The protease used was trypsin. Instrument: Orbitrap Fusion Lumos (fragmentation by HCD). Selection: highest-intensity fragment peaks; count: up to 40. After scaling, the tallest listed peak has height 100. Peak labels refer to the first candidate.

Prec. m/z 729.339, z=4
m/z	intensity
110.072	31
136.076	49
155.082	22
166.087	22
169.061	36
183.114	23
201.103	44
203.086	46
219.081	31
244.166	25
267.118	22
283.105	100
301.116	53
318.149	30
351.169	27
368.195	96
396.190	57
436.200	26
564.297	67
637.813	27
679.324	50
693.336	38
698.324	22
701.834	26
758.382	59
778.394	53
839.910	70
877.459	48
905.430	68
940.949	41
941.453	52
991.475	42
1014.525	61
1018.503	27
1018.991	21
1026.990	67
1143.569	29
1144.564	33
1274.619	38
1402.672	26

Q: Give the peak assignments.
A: 564.297 -> y4, 679.324 -> y5 +D, 778.394 -> y6 +V, 877.459 -> y7 +V, 1014.525 -> y8 +H, 1143.569 -> y9 +E, 1274.619 -> y10 +M, 637.813 -> y10(2+), 1402.672 -> y11 +Q, 701.834 -> y11(2+), 758.382 -> y12(2+) +L, 839.910 -> y13(2+) +Y, 905.430 -> y14(2+) +M, 940.949 -> y15(2+) +A, 991.475 -> y16(2+) +T, 1026.990 -> y17(2+) +A, 301.116 -> b3 +EGN, 693.336 -> y11-17(2+), 169.061 -> b2-18, 283.105 -> b3-18, 396.190 -> b4-18, 698.324 -> b7-17, 203.086 -> internal-MA, 219.081 -> internal-M[Oxidation]A, 318.149 -> internal-AVM[Oxidation], 110.072 -> imm H, 136.076 -> imm Y, 941.453 -> y15(2+) 13C, 1144.564 -> y9 13C

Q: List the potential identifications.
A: EGNIMAVM[Oxidation]ATAMYLQMEHVVDTC[Carbamidomethyl]RK
Certainty: good, 90%
Other possibilities: EGNIM[Oxidation]AVMATAMYLQMEHVVDTC[Carbamidomethyl]RK [speculative, 10%]